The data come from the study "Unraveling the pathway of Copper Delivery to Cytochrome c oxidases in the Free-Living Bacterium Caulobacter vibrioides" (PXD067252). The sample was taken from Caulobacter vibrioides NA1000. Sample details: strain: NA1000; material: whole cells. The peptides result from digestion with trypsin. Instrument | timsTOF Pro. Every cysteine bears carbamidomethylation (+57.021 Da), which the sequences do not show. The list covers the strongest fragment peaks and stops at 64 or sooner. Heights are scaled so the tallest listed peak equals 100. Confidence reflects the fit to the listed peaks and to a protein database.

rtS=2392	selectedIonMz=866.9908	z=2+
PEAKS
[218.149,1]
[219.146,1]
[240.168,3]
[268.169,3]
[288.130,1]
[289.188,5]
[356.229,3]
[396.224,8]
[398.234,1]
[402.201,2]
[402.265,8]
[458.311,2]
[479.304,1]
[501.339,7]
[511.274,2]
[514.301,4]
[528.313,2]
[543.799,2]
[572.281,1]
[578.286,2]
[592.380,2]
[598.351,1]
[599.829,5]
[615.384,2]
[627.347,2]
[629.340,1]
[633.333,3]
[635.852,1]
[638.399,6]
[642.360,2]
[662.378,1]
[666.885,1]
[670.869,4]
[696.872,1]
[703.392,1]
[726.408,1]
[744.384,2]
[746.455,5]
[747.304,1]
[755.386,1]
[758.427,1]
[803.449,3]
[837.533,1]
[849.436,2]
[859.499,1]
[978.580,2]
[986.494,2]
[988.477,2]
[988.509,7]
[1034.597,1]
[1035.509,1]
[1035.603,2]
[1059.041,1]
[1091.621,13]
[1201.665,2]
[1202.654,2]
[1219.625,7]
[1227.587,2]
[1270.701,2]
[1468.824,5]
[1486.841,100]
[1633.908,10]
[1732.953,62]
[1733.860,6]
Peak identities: 218.149 y2 | 219.146 a2 | 289.188 y3 | 396.224 int PGLQ | 501.339 y5 | 514.301 b5 | 638.399 y6 | 642.360 b6 | 666.885 y13++ | 758.427 b15++ | 1034.597 y10 | 1091.621 y11 | 1201.665 y12-H2O | 1202.654 y12-NH3 | 1468.824 y15-H2O | 1486.841 y15 | 1633.908 y16
Candidate: VFPGLQGGPLEHVIAAK, near certain, 99%
Mods: none | Formula: C81H129N21O21 | Precursor error: -0.1 ppm | Share of listed intensity explained: 50% | Taxon: Caulobacter vibrioides | Neutral mass: 1731.967 Da | Termini: one end was not made by the enzyme